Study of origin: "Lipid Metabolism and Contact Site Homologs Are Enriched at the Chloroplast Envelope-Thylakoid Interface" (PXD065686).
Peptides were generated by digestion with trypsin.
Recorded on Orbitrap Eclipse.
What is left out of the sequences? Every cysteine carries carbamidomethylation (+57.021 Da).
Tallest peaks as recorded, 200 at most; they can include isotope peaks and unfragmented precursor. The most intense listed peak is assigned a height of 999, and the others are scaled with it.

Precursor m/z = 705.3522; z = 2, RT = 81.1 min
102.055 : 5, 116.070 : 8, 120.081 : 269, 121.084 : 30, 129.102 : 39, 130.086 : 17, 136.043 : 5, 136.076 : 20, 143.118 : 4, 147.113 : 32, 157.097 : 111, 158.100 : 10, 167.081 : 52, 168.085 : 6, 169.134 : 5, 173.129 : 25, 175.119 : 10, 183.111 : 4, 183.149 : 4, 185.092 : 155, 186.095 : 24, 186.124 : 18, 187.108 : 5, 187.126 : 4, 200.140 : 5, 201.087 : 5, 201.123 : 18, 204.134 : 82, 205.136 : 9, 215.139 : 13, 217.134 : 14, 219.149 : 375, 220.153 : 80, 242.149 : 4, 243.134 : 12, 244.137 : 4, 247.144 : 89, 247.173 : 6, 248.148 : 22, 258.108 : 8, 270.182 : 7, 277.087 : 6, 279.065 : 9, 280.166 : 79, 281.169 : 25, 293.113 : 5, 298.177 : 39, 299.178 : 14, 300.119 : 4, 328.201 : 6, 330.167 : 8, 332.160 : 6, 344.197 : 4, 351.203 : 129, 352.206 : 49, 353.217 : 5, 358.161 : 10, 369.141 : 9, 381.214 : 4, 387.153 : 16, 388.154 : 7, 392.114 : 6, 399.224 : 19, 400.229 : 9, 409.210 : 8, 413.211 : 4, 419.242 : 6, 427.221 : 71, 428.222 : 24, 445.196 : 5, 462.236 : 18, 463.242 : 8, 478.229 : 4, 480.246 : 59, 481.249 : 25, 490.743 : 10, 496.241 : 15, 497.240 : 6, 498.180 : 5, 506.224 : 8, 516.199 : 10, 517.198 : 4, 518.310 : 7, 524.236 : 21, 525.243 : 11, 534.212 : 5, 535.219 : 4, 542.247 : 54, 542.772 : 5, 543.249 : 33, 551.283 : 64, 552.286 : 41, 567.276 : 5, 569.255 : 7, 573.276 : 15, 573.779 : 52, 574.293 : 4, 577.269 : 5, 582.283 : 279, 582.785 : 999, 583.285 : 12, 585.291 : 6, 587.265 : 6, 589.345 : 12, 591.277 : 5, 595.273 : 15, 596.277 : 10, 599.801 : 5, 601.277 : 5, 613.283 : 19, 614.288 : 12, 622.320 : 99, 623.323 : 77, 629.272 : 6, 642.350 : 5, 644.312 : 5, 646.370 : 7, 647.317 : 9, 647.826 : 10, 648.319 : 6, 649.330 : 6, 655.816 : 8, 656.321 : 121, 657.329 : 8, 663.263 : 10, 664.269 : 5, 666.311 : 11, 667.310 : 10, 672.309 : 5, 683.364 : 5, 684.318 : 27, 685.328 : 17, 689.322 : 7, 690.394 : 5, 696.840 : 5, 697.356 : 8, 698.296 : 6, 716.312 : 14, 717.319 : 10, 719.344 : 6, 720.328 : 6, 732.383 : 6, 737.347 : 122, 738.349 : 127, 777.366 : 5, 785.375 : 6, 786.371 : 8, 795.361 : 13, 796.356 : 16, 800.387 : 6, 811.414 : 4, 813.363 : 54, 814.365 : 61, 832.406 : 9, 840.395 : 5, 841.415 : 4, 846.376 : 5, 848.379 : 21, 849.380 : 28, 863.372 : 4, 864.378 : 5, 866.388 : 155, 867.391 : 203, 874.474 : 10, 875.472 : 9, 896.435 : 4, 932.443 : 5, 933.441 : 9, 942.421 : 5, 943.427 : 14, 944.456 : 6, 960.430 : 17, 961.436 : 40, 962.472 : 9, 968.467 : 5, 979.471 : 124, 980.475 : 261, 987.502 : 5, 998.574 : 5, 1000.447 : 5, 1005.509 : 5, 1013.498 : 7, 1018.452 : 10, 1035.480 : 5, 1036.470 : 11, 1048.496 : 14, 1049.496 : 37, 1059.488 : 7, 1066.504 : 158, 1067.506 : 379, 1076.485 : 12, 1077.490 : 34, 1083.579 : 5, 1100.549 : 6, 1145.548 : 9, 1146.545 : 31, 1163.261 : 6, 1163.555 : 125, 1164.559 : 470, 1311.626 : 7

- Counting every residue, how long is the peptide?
  It has 13 residues.

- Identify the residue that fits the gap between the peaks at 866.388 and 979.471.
  A residue mass of 113.084, that of leucine or isoleucine (L/I), matches the observed gap of 113.083.

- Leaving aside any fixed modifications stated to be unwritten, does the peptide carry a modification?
  No.

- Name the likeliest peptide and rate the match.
  VFPSLEDAAEFGK [99%]

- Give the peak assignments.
  102.055: E immonium; 120.081: F immonium; 121.084: F immonium 13C; 129.102: y1-18; 130.086: y1-17; 147.113: y1; 186.124: y2-18; 187.108: y2-17; 187.126: y2-18 13C; 204.134: y2; 205.136: y2 13C; 219.149: a2; 220.153: a2 13C; 247.144: b2; 248.148: b2 13C; 258.108: internal DAA; 280.166: internal PSL-18; 281.169: internal PSL-18 13C; 298.177: internal PSL; 299.178: internal PSL 13C; 330.167: internal SLE; 332.160: internal FPS; 344.197: b3; 351.203: y3; 352.206: y3 13C; 358.161: internal LED; 387.153: internal EDAA; 388.154: internal EDAA 13C; 427.221: internal PSLE; 428.222: internal PSLE 13C; 445.196: internal SLED; 462.236: y4-18; 463.242: y4-18 13C; 480.246: y4; 481.249: y4 13C; 542.247: internal PSLED; 543.249: internal PSLED 13C; 551.283: y5; 552.286: y5 13C; 573.276: y11-18^2; 582.283: y11^2; 613.283: internal PSLEDA; 614.288: internal PSLEDA 13C; 622.320: y6; 623.323: y6 13C; 655.816: y12^2; 696.840: precursor-17^2; 737.347: y7; 841.415: b8-18; 848.379: y8-18; 866.388: y8; 979.471: y9; 1048.496: y10-18; 1066.504: y10; 1145.548: y11-18; 1163.555: y11

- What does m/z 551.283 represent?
  The signal at m/z 551.283 is annotated y5: the last 5 residues (AEFGK), charge 1+.

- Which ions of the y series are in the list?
  y1, y2, y3, y4, y5, y6, y7, y8, y9, y10, y11 and y12.

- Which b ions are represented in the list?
  b2 and b3.

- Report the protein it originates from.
  Divinyl chlorophyllide a 8-vinyl-reductase, chloroplastic (KIW84_015046, A0A9D5H074, Pisum sativum), residues 398 to 410.